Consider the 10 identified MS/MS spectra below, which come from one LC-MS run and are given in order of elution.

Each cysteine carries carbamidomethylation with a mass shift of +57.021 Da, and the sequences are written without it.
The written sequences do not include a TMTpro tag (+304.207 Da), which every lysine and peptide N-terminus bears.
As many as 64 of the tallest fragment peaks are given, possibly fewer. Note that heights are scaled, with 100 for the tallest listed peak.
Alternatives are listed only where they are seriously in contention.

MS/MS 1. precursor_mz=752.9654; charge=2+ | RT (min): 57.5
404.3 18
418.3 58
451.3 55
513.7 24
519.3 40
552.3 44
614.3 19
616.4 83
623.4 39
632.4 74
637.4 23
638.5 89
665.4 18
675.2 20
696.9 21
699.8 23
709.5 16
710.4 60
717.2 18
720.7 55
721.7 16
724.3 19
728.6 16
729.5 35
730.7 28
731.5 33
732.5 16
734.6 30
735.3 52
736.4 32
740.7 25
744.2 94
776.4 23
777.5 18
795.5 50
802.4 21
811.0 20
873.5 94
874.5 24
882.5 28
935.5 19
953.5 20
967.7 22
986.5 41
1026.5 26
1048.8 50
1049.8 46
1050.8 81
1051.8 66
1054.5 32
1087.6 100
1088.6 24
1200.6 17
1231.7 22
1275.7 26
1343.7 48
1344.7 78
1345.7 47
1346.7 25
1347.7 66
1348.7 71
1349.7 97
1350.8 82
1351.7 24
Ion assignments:
451.3: y1
552.3: y2
623.4: y3
710.4: y4
873.5: y5
986.5: y6
1087.6: y7
418.3: b1
519.3: b2
632.4: b3
795.5: b4
882.5: b5
953.5: b6
1054.5: b7
614.3: b3-H2O
935.5: b6-H2O
744.2: precursor-H2O++
874.5: y5 M+1
1088.6: y7 M+1
Peptide call: LTIYSATK, probability 99%
Molecular formula: C57[13C]14H119N11[15N]4O19
Protein match: Very-long-chain 3-oxoacyl-CoA reductase (HSD17B12, Q53GQ0)
Location: 199-206
Observed mass: 1503.916 Da
Peptide ends: one end was not made by the enzyme

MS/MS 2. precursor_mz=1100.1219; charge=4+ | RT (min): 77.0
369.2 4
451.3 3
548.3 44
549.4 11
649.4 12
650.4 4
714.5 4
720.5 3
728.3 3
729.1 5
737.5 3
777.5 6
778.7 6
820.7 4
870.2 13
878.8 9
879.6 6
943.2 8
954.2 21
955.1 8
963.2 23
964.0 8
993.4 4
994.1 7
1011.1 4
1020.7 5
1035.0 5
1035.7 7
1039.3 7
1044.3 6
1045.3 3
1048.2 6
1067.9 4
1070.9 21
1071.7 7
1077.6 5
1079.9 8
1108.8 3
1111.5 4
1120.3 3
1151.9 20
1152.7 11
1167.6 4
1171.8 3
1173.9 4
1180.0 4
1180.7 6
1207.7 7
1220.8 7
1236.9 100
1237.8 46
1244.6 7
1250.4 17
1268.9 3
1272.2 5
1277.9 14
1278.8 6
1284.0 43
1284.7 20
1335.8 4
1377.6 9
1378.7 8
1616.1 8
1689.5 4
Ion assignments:
451.3: y1
548.3: y2
649.4: y3
720.5: y4
777.5: y5
1020.7: y8
1167.6: y9
963.2: y17++
1048.2: y19++
1120.3: y21++
737.5: b1
369.2: b1++
943.2: b14++
1044.3: b16++
1079.9: b17++
1151.9: b19++
1236.9: b21++
1335.8: b23++
1377.6: y11-NH3
870.2: b12-H2O++
1070.9: b17-H2O++
878.8: y6 or b12++
1284.0: y25-NH3++ or b36+++
549.4: y2 M+1
650.4: y3 M+1
1378.7: y11-NH3 M+1
Peptide call: KPPPGSLAVTTVGATTAGSGLPTGSTSNIFAATGATPK via the M+1 peak, probability 95%
Molecular formula: C176[13C]21H326N44[15N]6O61
Protein match: Neurobeachin (NBEA, Q8NFP9)
Location: 1797-1834
Observed mass: 4396.458 Da (M+1 peak)

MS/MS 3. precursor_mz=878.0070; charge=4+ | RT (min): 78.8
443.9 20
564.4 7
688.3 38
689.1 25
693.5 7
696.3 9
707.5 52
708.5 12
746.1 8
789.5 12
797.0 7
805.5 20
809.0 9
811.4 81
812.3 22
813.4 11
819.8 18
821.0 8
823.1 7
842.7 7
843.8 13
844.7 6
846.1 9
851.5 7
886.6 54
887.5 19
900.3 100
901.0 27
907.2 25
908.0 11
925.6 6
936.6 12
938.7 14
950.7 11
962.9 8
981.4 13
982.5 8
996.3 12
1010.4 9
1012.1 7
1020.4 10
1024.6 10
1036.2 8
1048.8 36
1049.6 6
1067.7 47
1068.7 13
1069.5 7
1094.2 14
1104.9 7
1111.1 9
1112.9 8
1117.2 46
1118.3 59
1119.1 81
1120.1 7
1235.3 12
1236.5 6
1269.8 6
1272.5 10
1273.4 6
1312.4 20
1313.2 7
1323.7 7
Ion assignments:
564.4: y2
789.5: y4
886.6: y5
443.9: y5++
688.3: y7++
746.1: y8++
819.8: y9++
950.7: y11++
1048.8: y13++
843.8: y14+++
900.3: y16+++
938.7: y17+++
696.3: b3
811.4: b4
981.4: b6
707.5: b7++
805.5: b9++
936.6: b11++
1010.4: b12++
1067.7: b13++
1020.4: b19+++
851.5: b5-NH3
1312.4: b15++ or y15-H2O++
812.3: b4 M+1
887.5: y5 M+1
982.5: b6 M+1
Peptide call: MMEN(deam)GIKPVYVFDGKPPQLK, probability 95%
Molecular formula: C137[13C]28H266N28[15N]8O41S2
Protein match: Flap endonuclease 1 (FEN1, P39748)
Location: 74-93
Observed mass: 3507.999 Da

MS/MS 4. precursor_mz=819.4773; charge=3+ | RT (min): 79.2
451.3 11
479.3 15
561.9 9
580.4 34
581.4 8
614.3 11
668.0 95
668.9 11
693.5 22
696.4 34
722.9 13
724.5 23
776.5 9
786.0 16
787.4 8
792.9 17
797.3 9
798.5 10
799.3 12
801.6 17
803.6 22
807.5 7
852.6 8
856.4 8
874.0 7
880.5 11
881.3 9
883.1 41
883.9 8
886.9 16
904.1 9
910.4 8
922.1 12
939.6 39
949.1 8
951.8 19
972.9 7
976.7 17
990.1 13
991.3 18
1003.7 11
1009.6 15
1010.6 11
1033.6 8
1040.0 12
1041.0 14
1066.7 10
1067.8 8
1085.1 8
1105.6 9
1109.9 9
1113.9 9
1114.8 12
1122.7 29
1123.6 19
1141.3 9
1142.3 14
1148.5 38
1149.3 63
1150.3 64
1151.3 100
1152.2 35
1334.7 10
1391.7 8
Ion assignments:
451.3: y1
614.3: y2
798.5: y4
1009.6: y6
976.7: y14++
852.6: b5
724.5: b10++
886.9: b13++
922.1: b14++
1003.7: b15++
561.9: b7++ or y7++
668.0: y9++ or b9++
1105.6: b7-NH3 or y7-NH3
1122.7: y7 or b7
1334.7: y9 or b9
1010.6: y6 M+1
Peptide call: SLSFLNRPDLPNLAYK, probability 99%
Molecular formula: C101[13C]14H184N24[15N]4O30
Protein match: Palmitoyl-protein thioesterase ABHD10, mitochondrial (ABHD10, Q9NUJ1)
Location: 54-69
Observed mass: 2455.410 Da
Peptide ends: one end was not made by the enzyme

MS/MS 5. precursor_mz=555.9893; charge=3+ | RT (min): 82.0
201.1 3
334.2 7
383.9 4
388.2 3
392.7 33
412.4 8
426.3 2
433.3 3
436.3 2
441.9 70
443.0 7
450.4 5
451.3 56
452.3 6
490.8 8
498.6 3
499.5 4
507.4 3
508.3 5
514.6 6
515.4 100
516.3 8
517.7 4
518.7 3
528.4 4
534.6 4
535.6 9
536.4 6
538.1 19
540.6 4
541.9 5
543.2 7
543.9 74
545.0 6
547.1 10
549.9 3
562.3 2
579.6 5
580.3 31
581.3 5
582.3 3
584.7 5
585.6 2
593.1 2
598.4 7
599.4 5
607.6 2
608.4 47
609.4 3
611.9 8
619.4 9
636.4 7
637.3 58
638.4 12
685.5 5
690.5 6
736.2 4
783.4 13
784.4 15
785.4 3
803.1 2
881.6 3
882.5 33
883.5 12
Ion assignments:
451.3: y1
580.3: y2
637.3: y3
784.4: y4
636.4: b3
783.4: b4
882.5: b5
441.9: b5++
515.4: b6++
543.9: b7++
562.3: y2-H2O
619.4: y3-H2O
392.7: y4++ or b4++
608.4: b8++ or a3
452.3: y1 M+1
581.3: y2 M+1
638.4: y3 M+1
785.4: y4 M+1
Peptide call: SPFFVFGEK, probability 99%
Molecular formula: C69[13C]14H122N12[15N]4O19
Protein match: ATP-dependent RNA helicase A (DHX9, Q08211)
Location: 1040-1048
Observed mass: 1664.946 Da
Peptide ends: one end was not made by the enzyme

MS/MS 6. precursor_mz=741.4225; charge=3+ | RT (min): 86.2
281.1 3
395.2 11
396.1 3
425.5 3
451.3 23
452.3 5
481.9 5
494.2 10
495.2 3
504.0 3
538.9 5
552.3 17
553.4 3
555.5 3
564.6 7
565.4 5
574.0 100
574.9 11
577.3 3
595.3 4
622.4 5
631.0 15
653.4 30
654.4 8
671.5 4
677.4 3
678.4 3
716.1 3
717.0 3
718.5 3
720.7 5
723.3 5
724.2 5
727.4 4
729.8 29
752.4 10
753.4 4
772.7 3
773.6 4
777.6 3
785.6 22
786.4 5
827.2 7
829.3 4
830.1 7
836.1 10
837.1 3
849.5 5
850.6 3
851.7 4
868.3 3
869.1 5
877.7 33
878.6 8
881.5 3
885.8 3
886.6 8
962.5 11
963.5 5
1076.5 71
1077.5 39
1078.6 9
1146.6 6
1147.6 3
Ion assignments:
451.3: y1
552.3: y2
653.4: y3
752.4: y4
881.5: y5
1146.6: y8
574.0: y8++
631.0: y9++
718.5: b3
849.5: b4
962.5: b5
1076.5: b6
671.5: b9++
785.6: b11++
836.1: b12++
877.7: b13-H2O++
452.3: y1 M+1
553.4: y2 M+1
654.4: y3 M+1
753.4: y4 M+1
850.6: b4 M+1
963.5: b5 M+1
1077.5: b6 M+1
1147.6: y8 M+1
Peptide call: IWNMLNPPAEVTTK, probability 99%
Molecular formula: C89[13C]14H166N20[15N]4O27S
Protein match: X-ray repair cross-complementing protein 5 (XRCC5, P13010)
Location: 512-525
Observed mass: 2221.246 Da
Peptide ends: one end was not made by the enzyme

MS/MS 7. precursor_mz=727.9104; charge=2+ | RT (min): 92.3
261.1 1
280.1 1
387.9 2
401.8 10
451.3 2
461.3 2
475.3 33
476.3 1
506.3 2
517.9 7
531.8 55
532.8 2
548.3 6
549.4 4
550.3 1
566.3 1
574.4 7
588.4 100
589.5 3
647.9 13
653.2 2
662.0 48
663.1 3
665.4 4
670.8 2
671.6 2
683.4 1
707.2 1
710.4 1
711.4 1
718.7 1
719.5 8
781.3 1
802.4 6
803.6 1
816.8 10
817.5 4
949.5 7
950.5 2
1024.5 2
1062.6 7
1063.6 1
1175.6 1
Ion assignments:
280.1: y2
506.3: y4
665.4: b3
802.4: b4
401.8: b4++
949.5: b5
475.3: b5++
1062.6: b6
531.8: b6++
1175.6: b7
588.4: b7++
662.0: b8++
803.6: b4 M+1
950.5: b5 M+1
1063.6: b6 M+1
Peptide call: VNFHFILFN, probability 99%
Molecular formula: C66[13C]7H104N14[15N]2O15
Protein match: Ubiquitin carboxyl-terminal hydrolase isozyme L1 (UCHL1, P09936)
Location: 158-166
Observed mass: 1453.806 Da
Peptide ends: one end was not made by the enzyme

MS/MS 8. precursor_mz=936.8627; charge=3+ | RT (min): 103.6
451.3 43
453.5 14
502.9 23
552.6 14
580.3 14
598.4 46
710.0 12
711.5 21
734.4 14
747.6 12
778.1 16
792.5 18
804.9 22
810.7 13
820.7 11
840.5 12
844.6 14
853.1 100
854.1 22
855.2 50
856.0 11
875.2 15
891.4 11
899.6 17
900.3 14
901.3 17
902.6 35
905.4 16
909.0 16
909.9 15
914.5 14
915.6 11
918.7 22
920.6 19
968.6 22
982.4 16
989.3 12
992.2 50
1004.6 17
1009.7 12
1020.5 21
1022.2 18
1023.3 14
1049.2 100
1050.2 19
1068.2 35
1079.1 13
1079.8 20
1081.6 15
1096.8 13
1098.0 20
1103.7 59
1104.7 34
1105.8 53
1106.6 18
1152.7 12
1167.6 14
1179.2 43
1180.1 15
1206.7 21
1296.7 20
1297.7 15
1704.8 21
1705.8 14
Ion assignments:
451.3: y1
1020.5: y6
1167.6: y7
804.9: y11++
1704.8: y12
853.1: y12++
902.6: y13++
792.5: b5
1004.6: b7
1103.7: b8
1079.8: b17++
1179.2: b19++
905.4: b6 or y5-H2O
1104.7: b8 M+1
1705.8: y12 M+1
Peptide call: AFLVGIVVPDPEVM(ox)PSWAQK via the M+1 peak, probability 90%
Molecular formula: C119[13C]14H209N25[15N]4O34S
Protein match: Long-chain-fatty-acid--CoA ligase 6 (ACSL6, Q9UKU0)
Location: 595-614
Observed mass: 2807.566 Da (M+1 peak)

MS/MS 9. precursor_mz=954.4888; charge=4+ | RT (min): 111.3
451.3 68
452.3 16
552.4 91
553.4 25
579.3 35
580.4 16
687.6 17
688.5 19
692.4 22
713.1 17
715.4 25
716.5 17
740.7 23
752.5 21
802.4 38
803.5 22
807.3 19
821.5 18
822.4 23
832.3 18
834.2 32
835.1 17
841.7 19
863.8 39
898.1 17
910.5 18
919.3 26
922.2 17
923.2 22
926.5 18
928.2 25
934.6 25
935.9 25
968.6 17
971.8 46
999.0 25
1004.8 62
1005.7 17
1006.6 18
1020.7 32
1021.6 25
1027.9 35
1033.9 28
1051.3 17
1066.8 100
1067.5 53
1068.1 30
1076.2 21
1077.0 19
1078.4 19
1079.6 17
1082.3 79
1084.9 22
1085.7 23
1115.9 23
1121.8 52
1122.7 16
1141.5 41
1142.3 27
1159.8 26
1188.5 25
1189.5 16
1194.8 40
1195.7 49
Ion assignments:
451.3: y1
552.4: y2
715.4: y3
802.4: y4
713.1: y10++
910.5: b5
1188.5: b7
1066.8: b14++
1194.8: b17++
579.3: b2-H2O
452.3: y1 M+1
553.4: y2 M+1
580.4: b2-H2O M+1
803.5: y4 M+1
1189.5: b7 M+1
Peptide call: EYANQFMWEYSTNYGQAPLSLLVSYTK via the M+3 peak, probability 90%
Molecular formula: C164[13C]14H261N35[15N]4O51S
Protein match: Vitamin D-binding protein (GC, P02774)
Location: 154-180
Observed mass: 3813.926 Da (M+3 peak)

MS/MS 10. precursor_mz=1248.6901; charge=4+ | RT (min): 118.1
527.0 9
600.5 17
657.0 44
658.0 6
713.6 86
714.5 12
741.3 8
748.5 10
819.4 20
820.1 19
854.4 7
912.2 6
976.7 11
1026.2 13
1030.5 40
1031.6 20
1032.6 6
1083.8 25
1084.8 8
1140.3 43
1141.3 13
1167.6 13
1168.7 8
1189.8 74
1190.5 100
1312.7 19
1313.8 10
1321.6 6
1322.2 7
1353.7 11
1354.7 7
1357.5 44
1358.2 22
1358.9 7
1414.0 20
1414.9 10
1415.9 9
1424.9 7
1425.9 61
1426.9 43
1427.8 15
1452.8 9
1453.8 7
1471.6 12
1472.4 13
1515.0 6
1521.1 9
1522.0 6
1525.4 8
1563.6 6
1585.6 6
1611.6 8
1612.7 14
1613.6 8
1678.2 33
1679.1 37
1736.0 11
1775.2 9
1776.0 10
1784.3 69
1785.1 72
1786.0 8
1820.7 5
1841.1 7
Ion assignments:
748.5: y4
1030.5: y7
1167.6: y8
1353.7: y9
1452.8: y10
1679.1: y12
1357.5: y22++
1414.0: y23++
1585.6: y26++
1678.2: y28++
1784.3: y30++
1189.8: y30+++
527.0: b4++
600.5: b5++
1312.7: b6
657.0: b6++
1425.9: b7
713.6: b7++
819.4: b9++
912.2: b11++
1026.2: b13++
1083.8: b14++
1140.3: b15++
1321.6: b30+++
976.7: b12++ or y15++
1471.6: y24++ or b35+++
1521.1: y25++ or b22++
1031.6: y7 M+1
1168.7: y8 M+1
1313.8: b6 M+1
1354.7: y9 M+1
1453.8: y10 M+1
Peptide call: DKAEFILPN(deam)GQEVDLPISYLTSVSSLIVWHPANPAEK, probability 90%
Molecular formula: C211[13C]21H363N47[15N]6O67
Protein match: Microtubule-associated protein 1B (MAP1B, P46821)
Location: 447-483
Observed mass: 4990.731 Da

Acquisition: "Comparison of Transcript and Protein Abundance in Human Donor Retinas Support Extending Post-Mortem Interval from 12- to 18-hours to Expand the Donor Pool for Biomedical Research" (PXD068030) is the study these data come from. The specimen is from Homo sapiens. Sample details: material: retina (macular punch inferior to fovea); mixed in multiplex: post-mortem interval 12 h and 18 h, 7 donors; fraction: high pH fraction 35% acetonitrile. Protein cleavage by trypsin. Which instrument and fragmentation? Orbitrap Eclipse and CID. MS2 resolution: low (0.5 m/z tolerance).